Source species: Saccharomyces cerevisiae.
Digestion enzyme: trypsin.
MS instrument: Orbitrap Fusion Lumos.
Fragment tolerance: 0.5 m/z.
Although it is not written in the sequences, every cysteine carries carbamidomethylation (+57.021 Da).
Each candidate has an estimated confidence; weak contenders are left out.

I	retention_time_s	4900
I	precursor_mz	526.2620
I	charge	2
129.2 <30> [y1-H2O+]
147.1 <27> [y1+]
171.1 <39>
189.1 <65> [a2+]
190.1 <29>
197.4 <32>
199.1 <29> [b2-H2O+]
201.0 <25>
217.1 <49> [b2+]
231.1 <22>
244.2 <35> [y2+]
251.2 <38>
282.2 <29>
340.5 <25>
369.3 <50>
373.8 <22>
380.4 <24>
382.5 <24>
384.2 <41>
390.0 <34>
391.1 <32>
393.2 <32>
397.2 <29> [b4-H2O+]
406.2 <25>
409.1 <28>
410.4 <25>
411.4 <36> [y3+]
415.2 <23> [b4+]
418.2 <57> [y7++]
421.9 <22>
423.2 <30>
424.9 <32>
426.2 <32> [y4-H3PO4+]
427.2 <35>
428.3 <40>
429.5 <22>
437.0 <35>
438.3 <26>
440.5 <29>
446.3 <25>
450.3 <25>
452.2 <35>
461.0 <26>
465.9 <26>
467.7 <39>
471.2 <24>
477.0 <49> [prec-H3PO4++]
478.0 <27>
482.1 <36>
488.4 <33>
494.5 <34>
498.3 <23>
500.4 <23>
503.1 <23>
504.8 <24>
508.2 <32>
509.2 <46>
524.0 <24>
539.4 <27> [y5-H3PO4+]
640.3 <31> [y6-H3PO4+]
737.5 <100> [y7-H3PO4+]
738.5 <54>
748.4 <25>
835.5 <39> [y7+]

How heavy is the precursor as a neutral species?
Neutral mass = 2 × (m/z − 1.00728) = 1050.509 Da.

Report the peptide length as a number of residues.
Number of residues: 9.

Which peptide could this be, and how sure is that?
SEPTIIS[Phospho]PK (prob. 0.99)